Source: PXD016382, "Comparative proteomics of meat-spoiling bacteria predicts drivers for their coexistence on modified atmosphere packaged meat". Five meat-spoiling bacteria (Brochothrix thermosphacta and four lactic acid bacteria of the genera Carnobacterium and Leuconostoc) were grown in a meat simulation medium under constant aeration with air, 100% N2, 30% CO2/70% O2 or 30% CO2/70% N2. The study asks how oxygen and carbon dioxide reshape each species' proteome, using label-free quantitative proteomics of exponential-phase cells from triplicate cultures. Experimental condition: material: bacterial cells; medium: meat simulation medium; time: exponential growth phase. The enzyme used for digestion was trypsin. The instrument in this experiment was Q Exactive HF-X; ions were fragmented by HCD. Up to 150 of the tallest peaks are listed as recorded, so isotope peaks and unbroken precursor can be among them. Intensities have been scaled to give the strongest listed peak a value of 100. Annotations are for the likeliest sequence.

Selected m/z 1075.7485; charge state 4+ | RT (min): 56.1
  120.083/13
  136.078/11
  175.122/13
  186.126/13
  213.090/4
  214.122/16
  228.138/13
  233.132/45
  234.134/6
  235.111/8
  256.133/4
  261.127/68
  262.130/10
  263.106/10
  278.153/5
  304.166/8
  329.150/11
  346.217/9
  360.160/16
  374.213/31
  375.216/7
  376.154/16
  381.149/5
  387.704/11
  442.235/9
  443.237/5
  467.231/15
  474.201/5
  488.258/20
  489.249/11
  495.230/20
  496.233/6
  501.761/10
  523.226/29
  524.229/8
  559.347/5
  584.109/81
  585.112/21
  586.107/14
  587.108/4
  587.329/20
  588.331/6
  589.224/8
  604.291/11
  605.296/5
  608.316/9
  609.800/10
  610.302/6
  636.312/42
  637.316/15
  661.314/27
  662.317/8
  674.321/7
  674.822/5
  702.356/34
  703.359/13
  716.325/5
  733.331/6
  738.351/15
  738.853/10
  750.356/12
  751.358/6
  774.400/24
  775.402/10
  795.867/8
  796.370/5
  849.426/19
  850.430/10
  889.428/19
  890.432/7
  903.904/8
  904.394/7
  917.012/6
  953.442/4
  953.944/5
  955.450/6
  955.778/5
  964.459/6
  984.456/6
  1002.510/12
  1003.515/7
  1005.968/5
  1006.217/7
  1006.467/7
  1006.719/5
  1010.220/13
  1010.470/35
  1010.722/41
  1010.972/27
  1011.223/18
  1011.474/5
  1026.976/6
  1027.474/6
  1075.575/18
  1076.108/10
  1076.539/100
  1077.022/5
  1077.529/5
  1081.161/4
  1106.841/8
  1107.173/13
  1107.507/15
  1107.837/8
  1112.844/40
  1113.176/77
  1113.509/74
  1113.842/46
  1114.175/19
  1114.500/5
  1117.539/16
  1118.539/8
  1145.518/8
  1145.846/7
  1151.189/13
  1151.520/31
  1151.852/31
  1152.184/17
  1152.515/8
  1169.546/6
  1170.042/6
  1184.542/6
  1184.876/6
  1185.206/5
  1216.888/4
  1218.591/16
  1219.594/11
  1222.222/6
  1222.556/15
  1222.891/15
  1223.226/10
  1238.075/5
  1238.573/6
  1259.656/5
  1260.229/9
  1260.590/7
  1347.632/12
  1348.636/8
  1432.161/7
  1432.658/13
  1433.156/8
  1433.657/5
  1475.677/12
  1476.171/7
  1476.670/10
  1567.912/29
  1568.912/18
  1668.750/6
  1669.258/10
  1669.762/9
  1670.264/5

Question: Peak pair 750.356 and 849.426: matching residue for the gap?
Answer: The step is 99.070; valine (V) has residue mass 99.068 and matches it.

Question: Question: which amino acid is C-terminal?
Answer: The residue is arginine (R).

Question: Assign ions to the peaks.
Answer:
ion	m/z
y1+	175.122
y2+	304.166
y3+	467.231
y4+	604.291
y5+	661.314
y6+	774.400
y6++	387.704
y7+	889.428
y8+	1002.510
y8++	501.761
y9+	1117.539
y10+	1218.591
y10++	609.800
y11+	1347.632
y11++	674.321
y13++	738.351
y14++	795.867
y16++	903.904
y17++	953.442
y18++	1026.976
y21++	1169.546
y22++	1238.075
y25++	1432.161
y30++	1668.750
y30+++	1112.844
y31+++	1151.189
y33+++	1222.222
y36++++	1010.220
b2+	263.106
b3+	360.160
b4+	523.226
b5+	636.312
b6+	750.356
b7+	849.426
b8+	964.459
b18++	1010.470
b6-NH3+	733.331
a2+	235.111
a4+	495.230
a5+	608.316
int. NV-CO	186.126
int. DP	213.090
int. NV	214.122
int. IN	228.138
int. PY-CO	233.132
int. PGT	256.133
int. PY	261.127
int. NVD	329.150
int. VFV	346.217
int. PYI	374.213
int. DPY	376.154
int. INVD	442.235
int. PYIN	488.258
int. PYINV	587.329
int. PYINVD	702.356
F immonium	120.083
Y immonium	136.078
int. PY-CO M+1	234.134
int. PY M+1	262.130
int. PYI M+1	375.216
int. INVD M+1	443.237
a4+ M+1	496.233
b4+ M+1	524.229
int. PYINV M+1	588.331
y4+ M+1	605.296
y10++ M+1	610.302
b5+ M+1	637.316
y5+ M+1	662.317
y11++ M+1	674.822
int. PYINVD M+1	703.359
y13++ M+1	738.853
b6+ M+1	751.358
y6+ M+1	775.402
y14++ M+1	796.370
b7+ M+1	850.430
y7+ M+1	890.432
y17++ M+1	953.944
y8+ M+1	1003.515
b18++ M+1	1010.972
b18++ M+2	1011.474
y18++ M+1	1027.474
y30+++ M+1	1113.176
y30+++ M+2	1113.509
y30+++ M+3	1113.842
y9+ M+1	1118.539
y31+++ M+1	1151.520
y31+++ M+2	1151.852
y31+++ M+3	1152.184
y21++ M+1	1170.042
y10+ M+1	1219.594
y33+++ M+1	1222.556
y33+++ M+2	1222.891
y33+++ M+3	1223.226
y22++ M+1	1238.573
y11+ M+1	1348.636
y25++ M+1	1432.658
y25++ M+2	1433.156
y25++ M+3	1433.657
y30++ M+1	1669.258
y30++ M+2	1669.762
y30++ M+3	1670.264

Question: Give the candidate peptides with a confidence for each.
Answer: FDPYINVDPGTMSPYQHGEVFVTDDGAETDLDLGHYER (prob. 99%)